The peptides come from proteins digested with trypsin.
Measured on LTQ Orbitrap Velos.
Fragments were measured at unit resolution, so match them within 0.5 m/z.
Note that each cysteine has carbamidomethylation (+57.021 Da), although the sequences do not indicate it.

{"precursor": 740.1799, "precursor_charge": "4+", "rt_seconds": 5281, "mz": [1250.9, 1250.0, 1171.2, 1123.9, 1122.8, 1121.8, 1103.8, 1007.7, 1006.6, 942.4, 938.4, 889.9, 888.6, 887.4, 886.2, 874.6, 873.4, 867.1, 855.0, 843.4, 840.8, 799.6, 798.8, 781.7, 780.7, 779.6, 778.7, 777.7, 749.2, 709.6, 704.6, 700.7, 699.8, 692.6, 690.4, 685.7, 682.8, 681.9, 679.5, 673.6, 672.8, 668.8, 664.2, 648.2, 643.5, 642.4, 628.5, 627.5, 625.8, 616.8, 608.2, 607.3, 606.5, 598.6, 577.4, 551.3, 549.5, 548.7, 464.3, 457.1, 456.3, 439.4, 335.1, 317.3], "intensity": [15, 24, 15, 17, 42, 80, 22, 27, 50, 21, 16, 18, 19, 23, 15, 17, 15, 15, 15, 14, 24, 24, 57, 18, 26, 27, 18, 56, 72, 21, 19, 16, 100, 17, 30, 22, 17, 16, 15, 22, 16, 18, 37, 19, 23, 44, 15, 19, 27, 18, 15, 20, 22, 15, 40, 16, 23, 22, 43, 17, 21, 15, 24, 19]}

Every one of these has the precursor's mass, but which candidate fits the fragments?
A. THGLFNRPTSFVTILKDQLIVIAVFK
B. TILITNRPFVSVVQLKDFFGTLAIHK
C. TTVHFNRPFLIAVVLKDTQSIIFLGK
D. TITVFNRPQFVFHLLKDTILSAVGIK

It is C, TTVHFNRPFLIAVVLKDTQSIIFLGK.

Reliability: 99%
Peak identities:
317.3 → y3
439.4 → b4
464.3 → y4
577.4 → y5
664.2 → b11 2+
690.4 → y6
699.8 → b12 2+
749.2 → b13 2+
777.7 → y7
778.7 → y7 M+1
798.8 → b14 2+
840.8 → y22 3+
855.0 → b15 2+
873.4 → y16 2+
888.6 → y8-NH3
1006.6 → y9
1007.7 → y9 M+1
1121.8 → y10
1122.8 → y10 M+1
1250.0 → y11
1250.9 → y11 M+1